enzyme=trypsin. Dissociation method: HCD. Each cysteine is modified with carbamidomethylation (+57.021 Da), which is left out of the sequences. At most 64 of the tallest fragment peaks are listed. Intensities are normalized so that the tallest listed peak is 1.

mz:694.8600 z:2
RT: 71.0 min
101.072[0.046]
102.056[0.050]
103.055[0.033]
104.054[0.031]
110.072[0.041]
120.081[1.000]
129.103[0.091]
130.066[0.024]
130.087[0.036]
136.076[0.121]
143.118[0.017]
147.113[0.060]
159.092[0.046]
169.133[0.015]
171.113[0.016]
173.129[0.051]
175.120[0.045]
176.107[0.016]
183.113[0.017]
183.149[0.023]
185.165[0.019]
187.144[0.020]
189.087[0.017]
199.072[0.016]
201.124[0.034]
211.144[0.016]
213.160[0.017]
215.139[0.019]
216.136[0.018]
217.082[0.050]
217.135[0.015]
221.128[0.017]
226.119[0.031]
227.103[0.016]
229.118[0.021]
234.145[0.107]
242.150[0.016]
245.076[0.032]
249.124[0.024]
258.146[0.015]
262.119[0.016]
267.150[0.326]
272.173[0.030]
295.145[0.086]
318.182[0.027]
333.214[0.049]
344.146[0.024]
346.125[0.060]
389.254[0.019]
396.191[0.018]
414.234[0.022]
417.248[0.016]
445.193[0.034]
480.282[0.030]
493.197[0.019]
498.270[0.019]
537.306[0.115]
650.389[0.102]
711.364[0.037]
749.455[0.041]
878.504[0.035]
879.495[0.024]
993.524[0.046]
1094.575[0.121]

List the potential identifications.
FFTDEVIGFVSK
Confidence: 0.99
Also possible: none in contention

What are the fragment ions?
147.113: y1
234.145: y2
333.214: y3
480.282: y4
537.306: y5
650.389: y6
749.455: y7
878.504: y8
993.524: y9
1094.575: y10
295.145: b2
396.191: b3
129.103: y1-H2O
130.087: y1-NH3
216.136: y2-H2O
267.150: a2
143.118: internal IG-CO
171.113: internal IG
185.165: internal VI-CO
189.087: internal TD-CO
199.072: internal TD-H2O
201.124: internal EV-CO
213.160: internal VI
217.082: internal TD
221.128: internal FT-CO
229.118: internal EV
245.076: internal DE
249.124: internal FT
318.182: internal IGF
344.146: internal DEV
346.125: internal TDE
417.248: internal VIGF
445.193: internal TDEV
493.197: internal FTDE
102.056: imm(E)
120.081: imm(F)

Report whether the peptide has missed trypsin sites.
The peptide contains none.

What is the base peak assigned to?
m/z 120.081, ion imm(F), the immonium ion of phenylalanine.